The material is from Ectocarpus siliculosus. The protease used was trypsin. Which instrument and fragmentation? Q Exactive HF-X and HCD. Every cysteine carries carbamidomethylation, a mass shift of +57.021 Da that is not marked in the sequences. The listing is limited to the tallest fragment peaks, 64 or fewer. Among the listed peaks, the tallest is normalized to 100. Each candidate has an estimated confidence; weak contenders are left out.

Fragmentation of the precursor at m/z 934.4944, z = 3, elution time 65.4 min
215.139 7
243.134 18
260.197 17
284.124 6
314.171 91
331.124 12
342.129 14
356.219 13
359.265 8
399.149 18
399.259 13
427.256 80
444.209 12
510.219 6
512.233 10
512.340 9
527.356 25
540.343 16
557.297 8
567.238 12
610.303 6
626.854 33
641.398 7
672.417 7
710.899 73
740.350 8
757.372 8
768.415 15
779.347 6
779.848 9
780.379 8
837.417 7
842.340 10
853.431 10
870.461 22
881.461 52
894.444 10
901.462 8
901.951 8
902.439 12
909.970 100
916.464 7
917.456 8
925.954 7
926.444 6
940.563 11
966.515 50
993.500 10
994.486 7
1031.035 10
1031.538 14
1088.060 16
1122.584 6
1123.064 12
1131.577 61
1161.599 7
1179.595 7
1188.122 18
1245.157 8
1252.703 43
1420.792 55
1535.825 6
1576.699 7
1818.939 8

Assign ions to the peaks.
y2 +LK = 260.20 | y3 +V = 359.27 | y5 +PA = 527.36 | y6 +N = 641.40 | y9 +GNK = 940.56 | y12 +PSQ = 1252.70 | y12++ = 626.85 | y14 +PA = 1420.79 | y14++ = 710.90 | y15 +D = 1535.83 | y15++ = 768.42 | y17++ +PE = 881.46 | y18 +G = 1818.94 | y18++ = 909.97 | y19++ +L = 966.52 | y20++ +E = 1031.04 | y21++ +N = 1088.06 | y22++ +S = 1131.58 | y23++ +I = 1188.12 | b3 +ALE = 314.17 | b4 +L = 427.26 | b5 +I = 540.34 | b8 +SNE = 870.46 | y18-NH3++ = 901.46 | y22-H2O++ = 1122.58 | y22-NH3++ = 1123.06 | y23-NH3++ = 1179.60 | b8-NH3 = 853.43 | a4 = 399.26 | int(LE-CO) = 215.14 | int(LE) = 243.13 | int(GPE) = 284.12 | int(SNE) = 331.12 | int(PED) = 342.13 | int(LEL) = 356.22 | int(GPED) = 399.15 | int(ISNE) = 444.21 | int(PEDPA) = 510.22 | y20++ isotope = 1031.54

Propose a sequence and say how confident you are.
- ALELISNELGPEDPAPSQGNKNPAVLK 99%

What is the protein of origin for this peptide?
Uncharacterized protein (Esi_0008_0151, D7G718), residues 111 to 137.

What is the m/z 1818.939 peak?
The peak at m/z 1818.939 is y18: the last 18 residues (GPEDPAPSQGNKNPAVLK), charge 1+.

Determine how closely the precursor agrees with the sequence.
The calculated m/z comes out at 934.4942, for an error of +0.2 ppm.

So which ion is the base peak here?
m/z: 909.970 | Ion: y18++ | Description: the last 18 residues (GPEDPAPSQGNKNPAVLK), charge 2+